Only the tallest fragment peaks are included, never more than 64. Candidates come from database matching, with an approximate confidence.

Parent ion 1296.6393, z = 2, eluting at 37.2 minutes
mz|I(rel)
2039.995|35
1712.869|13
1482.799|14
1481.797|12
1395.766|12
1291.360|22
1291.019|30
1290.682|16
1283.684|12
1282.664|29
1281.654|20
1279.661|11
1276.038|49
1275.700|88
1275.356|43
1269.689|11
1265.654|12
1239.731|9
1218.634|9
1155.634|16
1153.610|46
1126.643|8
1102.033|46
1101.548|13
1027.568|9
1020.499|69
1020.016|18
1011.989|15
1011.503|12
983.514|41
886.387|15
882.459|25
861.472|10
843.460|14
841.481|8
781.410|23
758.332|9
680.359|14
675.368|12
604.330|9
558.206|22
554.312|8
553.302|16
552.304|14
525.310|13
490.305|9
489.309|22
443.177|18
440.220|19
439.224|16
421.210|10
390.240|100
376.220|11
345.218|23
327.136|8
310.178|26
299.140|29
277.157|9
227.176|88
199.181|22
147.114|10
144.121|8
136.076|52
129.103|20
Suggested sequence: ILYYPTEDDSLQ(deam)GLTTTQLEYK
Estimated confidence: high
Modified residues: deamidation on Q12; Theoretical neutral mass: 2591.2530 Da; Error: +4.2 ppm; Share of listed intensity explained: 58%; Bonds covered: 13 of 21; From protein: Flagellar M-ring protein (fliF, Q72FA1); Position in protein: 218-239; Taxon: Nitratidesulfovibrio vulgaris; Neutral mass: 2591.264 Da; Order not shown by the fragments: P5-L11, G13-L14
Fragment annotation:
* 390.240 = b3
* 227.176 = b2
* 1020.499 = y18++
* 136.076 = imm. Y
* 1102.033 = y19++
* 1153.610 = y10
* 983.514 = y8
* 2039.995 = y18
* 1282.664 = y11
* 299.140 = internal-YY-CO
* 310.178 = y2
* 882.459 = y7
* 781.410 = y6
* 558.206 = internal-PTEDD
* 199.181 = a2
* 129.103 = y1-H2O
* 440.220 = internal-LYY
* 443.177 = internal-PTED
* 439.224 = y3
* 553.302 = b4
* 1011.989 = y18-NH3++
* 680.359 = y5
* 552.304 = y4
* 525.310 = a4
* 421.210 = y3-H2O
* 147.114 = y1
* 277.157 = internal-LY
* 327.136 = internal-YY

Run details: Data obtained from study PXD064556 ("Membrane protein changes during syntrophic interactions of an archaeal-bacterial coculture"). The study's record names Nitratidesulfovibrio vulgaris str. Hildenborough and Methanococcus maripaludis S2. The sample: material: whole cells; medium: CCMA medium, anaerobic, 37 °C; time: stationary phase. Digest: trypsin. Run on Orbitrap Exploris 480, fragmented with HCD.